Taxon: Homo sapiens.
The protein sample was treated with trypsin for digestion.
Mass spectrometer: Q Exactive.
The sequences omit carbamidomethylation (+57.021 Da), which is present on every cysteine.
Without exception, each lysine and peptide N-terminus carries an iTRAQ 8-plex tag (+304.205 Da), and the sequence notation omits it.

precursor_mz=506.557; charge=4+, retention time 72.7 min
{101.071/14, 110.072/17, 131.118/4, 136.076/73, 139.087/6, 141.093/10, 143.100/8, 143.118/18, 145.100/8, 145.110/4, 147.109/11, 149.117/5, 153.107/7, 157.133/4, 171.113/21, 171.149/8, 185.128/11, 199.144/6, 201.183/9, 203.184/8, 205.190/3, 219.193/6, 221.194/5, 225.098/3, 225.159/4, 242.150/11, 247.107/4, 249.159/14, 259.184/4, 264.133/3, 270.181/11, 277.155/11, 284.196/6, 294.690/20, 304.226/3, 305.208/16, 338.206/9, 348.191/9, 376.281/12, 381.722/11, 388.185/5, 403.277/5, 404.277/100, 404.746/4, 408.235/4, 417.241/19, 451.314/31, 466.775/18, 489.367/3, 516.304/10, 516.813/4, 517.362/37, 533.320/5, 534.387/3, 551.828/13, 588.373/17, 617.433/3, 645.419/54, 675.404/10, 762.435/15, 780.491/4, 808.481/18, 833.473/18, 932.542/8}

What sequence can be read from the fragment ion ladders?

Precursor m/z 506.557, charge 4+, neutral mass 2022.199 Da.

y series read C-terminus first; origin at water plus a proton (19.018):
y1 451.314: +432.296 = K(+304.21)
y2 588.373: +137.059 = H
y3 675.404: +87.031 = S
y4 762.435: +87.031 = S
y5 833.473: +71.038 = A
y6 932.542: +99.069 = V
From the last y ion to the whole peptide (MH+): 1090.66 = an open gap

Series: b; read from: N-terminus; start: a proton (1.007):
b1 404.277: +403.270 = V with the terminal +304.21
b2 517.362: +113.085 = L/I
b3 645.419: +128.057 = Q
b4 808.481: +163.062 = Y

Joining the ladders at b 808.481 and y 932.542: 283.19 = an open gap

The steps fix VLQY[283.19 Da]VASSHK, where a mass stands for residues that they leave open. Each L may be isoleucine.

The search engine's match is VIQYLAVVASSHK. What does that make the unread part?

LAV weighs 283.190, for the gap of 283.19.
Calculated mass 2022.209 Da; observed 2022.199 Da.

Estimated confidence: 99%
Peak identities: 451.314 = y1; 588.373 = y2; 294.690 = y2 2+; 675.404 = y3; 338.206 = y3 2+; 762.435 = y4; 381.722 = y4 2+; 833.473 = y5; 417.241 = y5 2+; 932.542 = y6; 466.775 = y6 2+; 516.304 = y7 2+; 551.828 = y8 2+; 404.277 = b1; 517.362 = b2; 645.419 = b3; 808.481 = b4; 408.235 = y5-H2O 2+; 376.281 = a1; 489.367 = a2; 780.491 = a4; 143.118 = internal AV-CO; 157.133 = internal LA-CO; 171.113 = internal AV; 171.149 = internal VV-CO; 185.128 = internal LA; 199.144 = internal VV; 225.098 = internal SH; 242.150 = internal IQ; 249.159 = internal YL-CO; 270.181 = internal AVV; 277.155 = internal YL; 284.196 = internal LAV; 348.191 = internal YLA; 101.071 = imm(Q); 110.072 = imm(H); 136.076 = imm(Y); 305.208 = intact tag